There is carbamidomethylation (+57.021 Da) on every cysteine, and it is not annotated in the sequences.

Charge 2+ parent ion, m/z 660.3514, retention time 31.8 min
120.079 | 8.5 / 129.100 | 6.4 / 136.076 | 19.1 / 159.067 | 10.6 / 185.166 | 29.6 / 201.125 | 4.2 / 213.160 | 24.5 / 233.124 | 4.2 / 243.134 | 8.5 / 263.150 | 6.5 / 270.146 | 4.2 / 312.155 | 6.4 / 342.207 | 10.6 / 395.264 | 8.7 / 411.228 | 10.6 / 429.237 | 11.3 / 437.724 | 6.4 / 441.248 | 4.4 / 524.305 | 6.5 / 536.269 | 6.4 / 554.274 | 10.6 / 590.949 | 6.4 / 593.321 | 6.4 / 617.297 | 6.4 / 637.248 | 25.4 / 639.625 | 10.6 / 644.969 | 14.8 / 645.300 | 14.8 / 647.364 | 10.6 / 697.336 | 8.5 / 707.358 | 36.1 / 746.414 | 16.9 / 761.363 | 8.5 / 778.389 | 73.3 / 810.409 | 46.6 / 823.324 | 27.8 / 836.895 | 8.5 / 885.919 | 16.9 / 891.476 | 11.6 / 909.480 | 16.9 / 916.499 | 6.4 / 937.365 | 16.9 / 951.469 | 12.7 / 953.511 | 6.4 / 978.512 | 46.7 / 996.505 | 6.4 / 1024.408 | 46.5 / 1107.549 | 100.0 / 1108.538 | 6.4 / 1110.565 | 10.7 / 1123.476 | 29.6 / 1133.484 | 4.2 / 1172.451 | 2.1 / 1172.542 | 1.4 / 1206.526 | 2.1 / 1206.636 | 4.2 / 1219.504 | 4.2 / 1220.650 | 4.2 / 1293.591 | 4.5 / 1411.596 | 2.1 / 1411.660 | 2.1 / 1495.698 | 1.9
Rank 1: VLESLANTVMSR
Chance of being right: 99%
PTMs: none
Elemental formula: C55H98N16O19S
Calculated monoisotopic mass: 1318.6915 Da
Share of listed intensity explained: 45%
Backbone bonds with an ion: 6 of 11
Precursor neutral mass: 1318.688 Da
Order not fixed by the main ion series: N7-R12
Peaks accounted for: 185.166: a2, 201.125: internal SL, 213.160: b2, 243.134: internal LE, 342.207: b3, 411.228: b4-H2O, 429.237: b4, 437.724: y8-NH3++, 524.305: b5-H2O, 554.274: y10++, 707.358: y6, 761.363: y7-NH3, 778.389: y7, 891.476: y8, 978.512: y9, 1107.549: y10, 1220.650: y11

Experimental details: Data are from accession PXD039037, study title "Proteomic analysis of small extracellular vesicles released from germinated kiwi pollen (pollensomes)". The origin of the sample is Actinidia chinensis. Extracellular vesicles (pollensomes) were isolated from the medium of kiwi pollen germinated in vitro and profiled by proteomics. The aim was to characterise the vesicle proteome and its markers such as ALIX homolog. The sample was digested using trypsin. Recorded on TripleTOF 6600.